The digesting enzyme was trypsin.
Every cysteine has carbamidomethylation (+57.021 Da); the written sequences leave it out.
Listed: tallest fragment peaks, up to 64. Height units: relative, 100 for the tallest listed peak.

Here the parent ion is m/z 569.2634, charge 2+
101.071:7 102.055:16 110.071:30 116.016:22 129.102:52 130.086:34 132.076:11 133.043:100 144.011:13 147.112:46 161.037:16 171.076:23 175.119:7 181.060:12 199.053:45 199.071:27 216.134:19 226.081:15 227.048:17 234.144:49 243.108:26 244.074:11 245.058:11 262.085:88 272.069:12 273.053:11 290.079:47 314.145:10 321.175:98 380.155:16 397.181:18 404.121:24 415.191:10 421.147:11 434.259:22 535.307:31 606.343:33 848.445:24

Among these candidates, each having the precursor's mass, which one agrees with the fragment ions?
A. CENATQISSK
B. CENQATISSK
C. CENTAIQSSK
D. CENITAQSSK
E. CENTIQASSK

CENQATISSK (B). b and y ions matched to peaks: 7 for A, 9 for B, 6 for C, 6 for D and 6 for E.

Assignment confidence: high, 99%
Peaks accounted for:
imm. Q: 101.071
imm. E: 102.055
y1-H2O: 129.102
y1-NH3: 130.086
a1: 133.043
y1: 147.112
y2-H2O: 216.134
y2: 234.144
internal NQ: 243.108
a2: 262.085
b2-H2O: 272.069
b2: 290.079
internal NQA: 314.145
y3: 321.175
b3: 404.121
internal NQAT: 415.191
y4: 434.259
y5: 535.307
y6: 606.343
y8: 848.445